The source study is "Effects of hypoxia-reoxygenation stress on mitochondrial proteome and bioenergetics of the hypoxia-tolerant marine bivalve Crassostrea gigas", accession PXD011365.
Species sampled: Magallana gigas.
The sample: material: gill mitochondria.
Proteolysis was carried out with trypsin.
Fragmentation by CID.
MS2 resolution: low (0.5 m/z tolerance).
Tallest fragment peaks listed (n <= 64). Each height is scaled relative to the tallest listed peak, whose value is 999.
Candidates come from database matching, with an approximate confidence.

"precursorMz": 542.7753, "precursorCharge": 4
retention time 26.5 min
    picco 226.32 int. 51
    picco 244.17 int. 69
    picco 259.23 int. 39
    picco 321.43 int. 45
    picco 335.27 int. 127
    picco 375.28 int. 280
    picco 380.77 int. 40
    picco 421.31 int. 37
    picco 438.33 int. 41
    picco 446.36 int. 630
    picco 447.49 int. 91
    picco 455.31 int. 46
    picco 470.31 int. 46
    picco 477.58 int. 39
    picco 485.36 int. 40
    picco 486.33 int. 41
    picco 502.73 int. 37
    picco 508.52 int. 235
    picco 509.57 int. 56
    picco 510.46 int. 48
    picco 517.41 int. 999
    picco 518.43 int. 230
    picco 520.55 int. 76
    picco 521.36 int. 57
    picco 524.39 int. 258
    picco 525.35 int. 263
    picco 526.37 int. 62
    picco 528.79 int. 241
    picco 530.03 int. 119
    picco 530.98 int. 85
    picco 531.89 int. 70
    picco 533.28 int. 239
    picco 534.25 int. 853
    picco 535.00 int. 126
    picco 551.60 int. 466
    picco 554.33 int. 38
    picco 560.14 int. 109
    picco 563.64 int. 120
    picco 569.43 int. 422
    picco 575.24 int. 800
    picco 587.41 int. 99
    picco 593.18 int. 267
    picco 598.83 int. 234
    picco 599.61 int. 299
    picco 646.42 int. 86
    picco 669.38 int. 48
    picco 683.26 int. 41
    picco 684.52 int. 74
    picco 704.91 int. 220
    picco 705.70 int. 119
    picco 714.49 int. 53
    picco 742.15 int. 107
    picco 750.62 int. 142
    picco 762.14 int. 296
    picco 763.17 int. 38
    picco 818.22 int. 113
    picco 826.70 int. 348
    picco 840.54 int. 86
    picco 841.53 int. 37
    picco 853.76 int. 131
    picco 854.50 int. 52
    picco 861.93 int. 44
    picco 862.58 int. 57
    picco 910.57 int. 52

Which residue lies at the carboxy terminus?
R, arginine.

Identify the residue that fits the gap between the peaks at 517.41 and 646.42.
Gap 129.01: glutamate (E), residue mass 129.04.

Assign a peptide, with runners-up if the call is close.
SKQEPVGDKPMPNNEAASIR (confidence 0.99)

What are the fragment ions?
259.23 (y5^2) | 335.27 (b6^2) | 375.28 (y3) | 380.77 (y7^2) | 421.31 (b8^2) | 446.36 (y4) | 447.49 (y4 13C) | 455.31 (b4-H2O) | 485.36 (b9^2) | 486.33 (y9^2) | 508.52 (b14^3) | 517.41 (y5) | 518.43 (y5 13C) | 534.25 (b10^2) | 551.60 (b15^3 or y10^2) | 575.24 (b16^3) | 599.61 (b11^2) | 646.42 (y6) | 669.38 (b6) | 704.91 (b13^2) | 750.62 (y14^2) | 762.14 (b14^2) | 826.70 (b15^2) | 861.93 (b16^2)